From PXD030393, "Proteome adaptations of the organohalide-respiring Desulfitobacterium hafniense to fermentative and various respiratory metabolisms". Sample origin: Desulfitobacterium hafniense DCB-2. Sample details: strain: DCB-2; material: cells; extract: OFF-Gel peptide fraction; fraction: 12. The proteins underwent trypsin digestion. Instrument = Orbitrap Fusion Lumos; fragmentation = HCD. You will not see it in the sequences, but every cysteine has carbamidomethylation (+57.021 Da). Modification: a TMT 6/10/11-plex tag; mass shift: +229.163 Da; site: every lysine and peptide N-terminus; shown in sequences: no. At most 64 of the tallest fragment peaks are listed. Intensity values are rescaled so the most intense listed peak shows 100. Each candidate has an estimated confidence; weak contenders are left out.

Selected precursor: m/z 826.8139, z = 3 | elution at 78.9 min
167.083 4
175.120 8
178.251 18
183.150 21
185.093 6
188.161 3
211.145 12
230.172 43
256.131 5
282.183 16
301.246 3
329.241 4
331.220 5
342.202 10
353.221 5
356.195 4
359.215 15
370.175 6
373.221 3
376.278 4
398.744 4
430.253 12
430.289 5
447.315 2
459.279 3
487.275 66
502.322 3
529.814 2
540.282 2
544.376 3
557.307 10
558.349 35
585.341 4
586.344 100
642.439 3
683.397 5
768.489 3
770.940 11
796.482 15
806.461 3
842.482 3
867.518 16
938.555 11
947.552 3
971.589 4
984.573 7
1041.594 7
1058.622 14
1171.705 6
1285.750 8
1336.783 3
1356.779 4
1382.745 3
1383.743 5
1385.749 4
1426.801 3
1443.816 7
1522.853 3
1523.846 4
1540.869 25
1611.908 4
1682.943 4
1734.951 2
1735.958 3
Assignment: EAGVPIAAPSANLSGKPSPTR
P(correct): 0.99
Mods: only the fixed ones | Intensity explained: 85% | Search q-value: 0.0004 | Source protein: Threonylcarbamoyl-AMP synthase (Dhaf_4831, B8FZ74) | Organism: Desulfitobacterium hafniense
Fragment ions:
167.083 4 int(PS-H2O)
175.120 8 y1
178.251 18 n/a
183.150 21 int(PI-CO)
185.093 6 int(PS)
188.161 3 n/a
211.145 12 int(PI)
230.172 43 intact tag
256.131 5 int(APS)
282.183 16 int(PIA)
301.246 3 n/a
329.241 4 n/a
331.220 5 a1
342.202 10 n/a
353.221 5 int(PIAA)
356.195 4 y3-NH3
359.215 15 b1
370.175 6 int(PSAN)
373.221 3 y3
376.278 4 n/a
398.744 4 n/a
430.253 12 b2
430.289 5 n/a
447.315 2 n/a
459.279 3 a3
487.275 66 b3
502.322 3 int(SGK)
529.814 2 y8++
540.282 2 y5-NH3
544.376 3 n/a
557.307 10 y5
558.349 35 a4
585.341 4 n/a
586.344 100 b4
642.439 3 n/a
683.397 5 b5
768.489 3 a6
770.940 11 y13++
796.482 15 b6
806.461 3 y14++
842.482 3 n/a
867.518 16 b7
938.555 11 b8
947.552 3 n/a
971.589 4 y7
984.573 7 n/a
1041.594 7 y8-NH3
1058.622 14 y8
1171.705 6 y9
1285.750 8 y10
1336.783 3 n/a
1356.779 4 y11
1382.745 3 n/a
1383.743 5 n/a
1385.749 4 n/a
1426.801 3 y12-NH3
1443.816 7 y12
1522.853 3 y13-H2O
1523.846 4 y13-NH3
1540.869 25 y13
1611.908 4 y14
1682.943 4 y15
1734.951 2 n/a
1735.958 3 n/a